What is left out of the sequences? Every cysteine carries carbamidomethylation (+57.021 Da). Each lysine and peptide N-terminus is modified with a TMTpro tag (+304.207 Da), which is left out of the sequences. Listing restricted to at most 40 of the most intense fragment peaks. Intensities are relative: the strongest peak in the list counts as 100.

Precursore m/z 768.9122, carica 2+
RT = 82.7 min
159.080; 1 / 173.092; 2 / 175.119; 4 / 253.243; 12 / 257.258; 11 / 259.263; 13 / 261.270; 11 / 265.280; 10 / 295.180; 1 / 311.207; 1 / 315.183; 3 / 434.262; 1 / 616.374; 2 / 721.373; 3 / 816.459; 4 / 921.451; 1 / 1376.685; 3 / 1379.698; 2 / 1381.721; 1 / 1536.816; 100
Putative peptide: EATDAELSQLR, 90%
Chemical formula: C58[13C]7H110N16[15N]2O24; Calculated mass: 1535.8116 Da; Mass error: -1.1 ppm; Matched intensity: 62%; Backbone bonds with an ion: 4 of 10; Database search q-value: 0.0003; Order taken from the database: A2-D4, A5-E6, L7-L10
Annotated peaks:
- y1, 175.119
- b1, 434.262
- y5, 616.374
- b4, 721.373
- y7, 816.459
- b6, 921.451
- p, 1536.816

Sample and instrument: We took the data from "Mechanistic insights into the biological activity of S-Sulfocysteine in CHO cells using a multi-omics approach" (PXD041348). The sample analysed here came from Cricetulus griseus. The sample: run type: fraction series; strain: CHO-K1 GS; material: cells; extract: tryptic peptides, high pH reversed-phase fraction; fraction: fraction 1. The protease here was trypsin. These spectra were measured on timsTOF Pro.